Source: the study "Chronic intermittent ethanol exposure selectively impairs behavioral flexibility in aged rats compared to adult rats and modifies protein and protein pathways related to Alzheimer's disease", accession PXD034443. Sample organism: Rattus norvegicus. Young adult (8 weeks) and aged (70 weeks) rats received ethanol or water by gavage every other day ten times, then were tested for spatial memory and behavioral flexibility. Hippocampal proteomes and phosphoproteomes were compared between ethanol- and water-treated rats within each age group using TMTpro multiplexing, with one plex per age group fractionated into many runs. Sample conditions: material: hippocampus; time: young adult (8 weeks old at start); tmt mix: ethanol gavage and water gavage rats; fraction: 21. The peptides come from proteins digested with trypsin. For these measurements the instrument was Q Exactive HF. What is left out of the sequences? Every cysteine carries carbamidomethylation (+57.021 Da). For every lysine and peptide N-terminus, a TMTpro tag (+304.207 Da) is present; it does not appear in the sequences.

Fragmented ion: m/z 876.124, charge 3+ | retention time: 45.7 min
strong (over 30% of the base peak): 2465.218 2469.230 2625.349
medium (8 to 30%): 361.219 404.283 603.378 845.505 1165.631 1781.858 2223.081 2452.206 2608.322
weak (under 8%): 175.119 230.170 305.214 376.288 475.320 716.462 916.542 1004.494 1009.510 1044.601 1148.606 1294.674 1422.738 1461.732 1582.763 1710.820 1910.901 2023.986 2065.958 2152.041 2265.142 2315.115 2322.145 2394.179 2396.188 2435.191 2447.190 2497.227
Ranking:
- VAQLEAQCQEPCKDSVR, firm, 99%
Share of listed intensity explained: 38%; Bond coverage: 12 of 16; Protein match: Fibrinogen gamma chain (Fgg, P02680); Order not shown by the fragments: P11-D14, S15-V16
Annotated peaks: 175.119 (y1), 305.214 (cleaved tag), 361.219 (y3), 376.288 (a1), 404.283 (b1), 475.320 (b2), 603.378 (b3), 716.462 (b4), 845.505 (b5), 916.542 (b6), 1044.601 (b7), 1148.606 (y7-NH3), 1165.631 (y7), 1294.674 (y8), 1422.738 (y9), 1461.732 (b10), 1582.763 (y10), 1710.820 (y11), 1781.858 (y12), 1910.901 (y13), 2023.986 (y14), 2152.041 (y15), 2223.081 (y16)